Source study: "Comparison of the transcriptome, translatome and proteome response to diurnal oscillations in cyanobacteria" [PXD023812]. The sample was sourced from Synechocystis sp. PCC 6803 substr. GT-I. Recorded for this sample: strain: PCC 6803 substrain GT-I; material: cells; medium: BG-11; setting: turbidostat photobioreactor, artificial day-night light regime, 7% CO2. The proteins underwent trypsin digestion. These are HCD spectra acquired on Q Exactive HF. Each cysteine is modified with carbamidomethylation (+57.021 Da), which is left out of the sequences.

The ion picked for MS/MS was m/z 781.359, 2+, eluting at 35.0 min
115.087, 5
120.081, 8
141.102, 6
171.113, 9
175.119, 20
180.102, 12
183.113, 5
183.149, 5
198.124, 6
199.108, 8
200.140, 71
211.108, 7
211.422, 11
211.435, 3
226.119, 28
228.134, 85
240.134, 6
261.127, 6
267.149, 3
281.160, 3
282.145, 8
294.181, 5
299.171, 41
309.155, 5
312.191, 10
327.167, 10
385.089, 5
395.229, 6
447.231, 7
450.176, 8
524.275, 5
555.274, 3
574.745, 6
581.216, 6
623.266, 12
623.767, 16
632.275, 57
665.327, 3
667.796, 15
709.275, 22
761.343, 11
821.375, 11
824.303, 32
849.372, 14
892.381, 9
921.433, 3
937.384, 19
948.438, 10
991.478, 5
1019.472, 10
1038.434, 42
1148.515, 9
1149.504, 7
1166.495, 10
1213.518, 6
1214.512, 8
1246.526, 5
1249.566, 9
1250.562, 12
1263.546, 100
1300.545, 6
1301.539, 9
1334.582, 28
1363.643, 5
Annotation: y_1 (175.119), y_3 (450.176), y_4 (581.216), y_5 (709.275), y_6 (824.303), y_7 (937.384), y_8 (1038.434), y_9 (1166.495), y_10 (1263.546), y_10^2+ (632.275), y_11 (1334.582), y_11^2+ (667.796), b_2 (228.134), b_3 (299.171), y_9-18^2+ (574.745), y_10-17 (1246.526), y_10-18^2+ (623.266), y_10-17^2+ (623.767), b_2-17 (211.108), b_3-18 (281.160), b_3-17 (282.145), a_2 (200.140), PQ-28 internal (198.124), PQ internal (226.119), PQT-18 internal (309.155), PQT internal (327.167), PQTID internal (555.274)
Likeliest peptide: NIAPQTIDQMCDR, 99%
Formula: C62H104N20O23S2
Theoretical neutral mass: 1560.7025 Da
Intensity explained: 71%
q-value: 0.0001
Source protein: UvrABC system protein A (uvrA, P73412)
Order not fixed by the main ion series: N1-I2, C11-D12
Probable second peptide in the scan: LGEVHEGESTM(+15.99)DFMEQEAER [z=3] - b_2 (171.113), b_6 (665.327), y_6 (761.343), y_7 (892.381), b_12 (1301.539)